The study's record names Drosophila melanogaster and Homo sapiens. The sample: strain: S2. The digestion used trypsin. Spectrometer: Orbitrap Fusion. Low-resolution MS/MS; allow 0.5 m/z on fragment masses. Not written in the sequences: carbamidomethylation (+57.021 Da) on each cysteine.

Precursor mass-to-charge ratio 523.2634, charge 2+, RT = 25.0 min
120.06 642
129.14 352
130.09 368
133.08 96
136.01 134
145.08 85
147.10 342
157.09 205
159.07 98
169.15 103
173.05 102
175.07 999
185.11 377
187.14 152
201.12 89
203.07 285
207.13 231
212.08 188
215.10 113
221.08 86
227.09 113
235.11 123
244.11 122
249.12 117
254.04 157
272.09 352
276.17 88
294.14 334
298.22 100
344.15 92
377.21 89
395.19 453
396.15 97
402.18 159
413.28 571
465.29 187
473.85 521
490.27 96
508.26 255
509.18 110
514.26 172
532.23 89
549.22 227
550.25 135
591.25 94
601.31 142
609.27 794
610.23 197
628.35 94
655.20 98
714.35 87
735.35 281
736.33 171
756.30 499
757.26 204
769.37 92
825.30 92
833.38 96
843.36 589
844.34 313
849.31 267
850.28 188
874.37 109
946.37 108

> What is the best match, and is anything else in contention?
DSSFTLTFK
Match probability: 99%
Competing matches: none

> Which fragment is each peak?
120.06 is F immonium, 129.14 is y1-H2O, 130.09 is y1-NH3, 147.10 is y1, 175.07 is a2, 203.07 is b2, 272.09 is b3-H2O, 276.17 is y2-H2O, 294.14 is y2, 377.21 is y3-H2O, 395.19 is y3, 396.15 is y3 M+1, 490.27 is y4-H2O, 508.26 is y4, 509.18 is y4 M+1, 514.26 is p-H2O 2+, 609.27 is y5, 610.23 is y5 M+1, 756.30 is y6, 757.26 is y6 M+1, 843.36 is y7, 844.34 is y7 M+1